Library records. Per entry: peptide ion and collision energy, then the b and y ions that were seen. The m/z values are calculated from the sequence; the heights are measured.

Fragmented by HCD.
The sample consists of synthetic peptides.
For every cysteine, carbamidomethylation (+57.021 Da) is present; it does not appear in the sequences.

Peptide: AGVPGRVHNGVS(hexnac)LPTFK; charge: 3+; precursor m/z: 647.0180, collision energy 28
- (129.066, 6) = b2
- (147.113, 12) = y1
- (228.134, 40) = b3
- (294.181, 9) = y2
- (387.722, 7) = b8^2
- (395.229, 3) = y3
- (444.744, 7) = b9^2
- (473.254, 10) = b10^2
- (492.282, 34) = y4
- (522.789, 7) = b11^2
- (605.366, 3) = y5
- (774.437, 9) = b8
- (856.460, 100) = y14^2
- (1044.570, 3) = b11

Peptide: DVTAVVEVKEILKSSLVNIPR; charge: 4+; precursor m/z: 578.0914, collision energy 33
- (175.119, 8) = y1
- (215.103, 71) = b2
- (316.150, 15) = b3
- (385.256, 9) = y3
- (387.187, 5) = b4
- (486.256, 5) = b5
- (499.299, 52) = y4
- (499.643, 2) = y13^3
- (507.309, 16) = y9^2
- (532.666, 5) = y14^3
- (563.851, 6) = y10^2
- (575.680, 4) = y15^3
- (585.324, 4) = b6
- (598.367, 39) = y5
- (608.703, 43) = y16^3
- (620.393, 6) = y11^2
- (641.726, 56) = y17^3
- (665.405, 40) = y18^3
- (684.914, 19) = y12^2
- (699.088, 100) = y19^3
- (711.451, 19) = y6
- (748.962, 25) = y13^2
- (798.483, 50) = y7
- (856.496, 6) = b16^2
- (863.017, 49) = y15^2
- (885.515, 58) = y8
- (912.551, 61) = y16^2
- (962.086, 29) = y17^2
- (997.604, 4) = y18^2
- (1013.610, 14) = y9
- (1126.694, 6) = y10
- (1239.778, 2) = y11

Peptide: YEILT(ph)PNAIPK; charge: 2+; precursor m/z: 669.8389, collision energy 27
- (147.113, 6) = y1
- (244.166, 70) = y2
- (293.113, 100) = b2
- (357.250, 6) = y3
- (406.197, 34) = b3
- (428.287, 2) = y4
- (467.244, 5) = y8^2
- (519.281, 4) = b4
- (523.786, 23) = y9^2
- (542.330, 3) = y5
- (639.382, 48) = y6
- (820.396, 22) = y7
- (933.481, 45) = y8
- (982.428, 3) = b8
- (1046.565, 37) = y9
- (1095.512, 3) = b9
- (1175.607, 3) = y10

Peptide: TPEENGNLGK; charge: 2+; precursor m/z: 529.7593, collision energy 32
- (147.113, 8) = y1
- (199.108, 18) = b2
- (204.134, 16) = y2
- (317.218, 5) = y3
- (328.150, 5) = b3
- (431.261, 2) = y4
- (457.193, 3) = b4
- (479.235, 100) = y9^2
- (488.283, 8) = y5
- (602.326, 14) = y6
- (731.368, 24) = y7
- (742.300, 3) = b7
- (860.411, 38) = y8
- (957.464, 10) = y9